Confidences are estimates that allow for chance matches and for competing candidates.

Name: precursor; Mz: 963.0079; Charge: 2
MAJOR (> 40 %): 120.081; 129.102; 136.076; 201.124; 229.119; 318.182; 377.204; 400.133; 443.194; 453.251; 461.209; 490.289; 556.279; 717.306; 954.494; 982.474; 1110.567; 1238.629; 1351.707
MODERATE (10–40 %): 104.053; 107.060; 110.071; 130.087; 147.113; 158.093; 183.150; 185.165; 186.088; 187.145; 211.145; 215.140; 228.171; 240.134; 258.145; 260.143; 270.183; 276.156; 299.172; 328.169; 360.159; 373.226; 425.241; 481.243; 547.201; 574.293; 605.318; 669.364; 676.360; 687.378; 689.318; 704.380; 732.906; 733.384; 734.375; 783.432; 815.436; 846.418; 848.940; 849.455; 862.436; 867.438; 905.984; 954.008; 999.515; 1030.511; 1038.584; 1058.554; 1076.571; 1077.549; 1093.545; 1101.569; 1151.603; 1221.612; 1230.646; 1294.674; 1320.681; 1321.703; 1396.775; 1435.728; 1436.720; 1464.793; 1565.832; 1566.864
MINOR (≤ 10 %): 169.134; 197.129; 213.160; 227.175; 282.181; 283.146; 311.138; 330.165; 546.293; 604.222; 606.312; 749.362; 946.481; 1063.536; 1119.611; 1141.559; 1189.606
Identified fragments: 147.11 is y1 +K, 276.16 is y2 +E, 377.20 is y3 +T, 490.29 is y4 +I, 605.32 is y5 +D, 704.38 is y6 +V, 867.44 is y7 +Y, 982.47 is y8 +D, 1110.57 is y9 +K, 1238.63 is y10 +Q, 1351.71 is y11 +L, 676.36 is y11++, 1464.79 is y12 +L, 732.91 is y12++, 1565.83 is y13 +T, 783.43 is y13++, 848.94 is y14++ +M, 229.12 is b2 +DL, 360.16 is b3 +M, 461.21 is b4 +T, 574.29 is b5 +L, 687.38 is b6 +L, 815.44 is b7 +Q, 1058.55 is b9 +KD, 1221.61 is b10 +Y, 1320.68 is b11 +V, 1435.73 is b12 +D, 129.10 is y1-H2O, 130.09 is y1-NH3, 258.15 is y2-H2O, 1093.55 is y9-NH3, 443.19 is b4-H2O, 556.28 is b5-H2O, 669.36 is b6-H2O, 201.12 is a2, 546.29 is a5, 954.01 is precursor-H2O++, 954.49 is precursor-NH3++, 187.15 is int TL-CO, 197.13 is int TL-H2O, 215.14 is int TL, 227.18 is int LL, 330.17 is int DIT, 104.05 is Imm-M, 136.08 is Imm-Y, 1436.72 is b12 13C
Proposed sequence: DLMTLLQKDYVDITEK (prob. 99%)
Monoisotopic mass: 1923.9863 Da; Mass error: +7.7 ppm; Intensity explained: 59%; From protein: Transcription termination factor FttA (fttA, Q6LZD5); Order taken from the database: D1-L2

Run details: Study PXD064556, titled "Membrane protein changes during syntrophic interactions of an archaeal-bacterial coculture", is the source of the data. Species in the dataset: Nitratidesulfovibrio vulgaris str. Hildenborough and Methanococcus maripaludis S2. The sample: treatment: monoculture; material: whole cells; medium: CCMA medium, anaerobic, 37 °C; time: stationary phase. Cleaved with trypsin. Peptides were fragmented with HCD and the spectra were recorded on Orbitrap Exploris 480.